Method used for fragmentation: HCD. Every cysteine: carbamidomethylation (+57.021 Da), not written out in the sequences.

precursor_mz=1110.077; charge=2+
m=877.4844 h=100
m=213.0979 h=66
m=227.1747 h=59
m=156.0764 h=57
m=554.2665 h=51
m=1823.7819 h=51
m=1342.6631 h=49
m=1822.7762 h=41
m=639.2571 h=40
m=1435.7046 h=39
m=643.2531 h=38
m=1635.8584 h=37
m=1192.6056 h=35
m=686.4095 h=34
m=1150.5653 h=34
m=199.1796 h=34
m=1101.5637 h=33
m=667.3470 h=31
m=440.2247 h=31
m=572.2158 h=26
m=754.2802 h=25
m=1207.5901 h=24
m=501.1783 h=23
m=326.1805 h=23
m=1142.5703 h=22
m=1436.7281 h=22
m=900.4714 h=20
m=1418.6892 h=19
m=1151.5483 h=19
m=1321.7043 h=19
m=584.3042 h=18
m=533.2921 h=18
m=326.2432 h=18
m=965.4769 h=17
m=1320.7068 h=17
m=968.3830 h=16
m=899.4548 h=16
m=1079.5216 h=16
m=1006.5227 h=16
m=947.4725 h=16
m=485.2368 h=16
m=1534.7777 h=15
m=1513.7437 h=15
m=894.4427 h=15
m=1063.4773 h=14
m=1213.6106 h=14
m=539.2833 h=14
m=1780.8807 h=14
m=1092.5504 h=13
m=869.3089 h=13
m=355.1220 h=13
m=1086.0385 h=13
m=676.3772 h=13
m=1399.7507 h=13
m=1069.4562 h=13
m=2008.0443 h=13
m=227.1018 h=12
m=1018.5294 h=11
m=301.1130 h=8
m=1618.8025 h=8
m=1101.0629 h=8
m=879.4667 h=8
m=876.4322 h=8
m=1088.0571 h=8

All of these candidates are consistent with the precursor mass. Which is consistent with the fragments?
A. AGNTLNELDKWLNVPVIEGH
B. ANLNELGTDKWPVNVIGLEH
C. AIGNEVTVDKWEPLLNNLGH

Answer: C
Match counts for b and y ions: 2 for A, 1 for B and 19 for C.

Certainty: 99%
Labelled peaks:
ion	m/z
y8	877.4844
y2	213.0979
int. LL	227.1747
y1	156.0764
y5	554.2665
b12	1342.6631
y12	1435.7046
y14	1635.8584
y10	1192.6056
int. LL-CO	199.1796
precursor-NH3 2+	1101.5637
y6	667.3470
y4	440.2247
y3	326.1805
y12-NH3	1418.6892
y11 isotope	1321.7043
b6	584.3042
y11	1320.7068
b9	899.4548
y9	1006.5227
b17 2+	947.4725
b5	485.2368
y13	1534.7777
b11	1213.6106
int. EP	227.1018
int. GNE	301.1130
y14-NH3	1618.8025
precursor-H2O 2+	1101.0629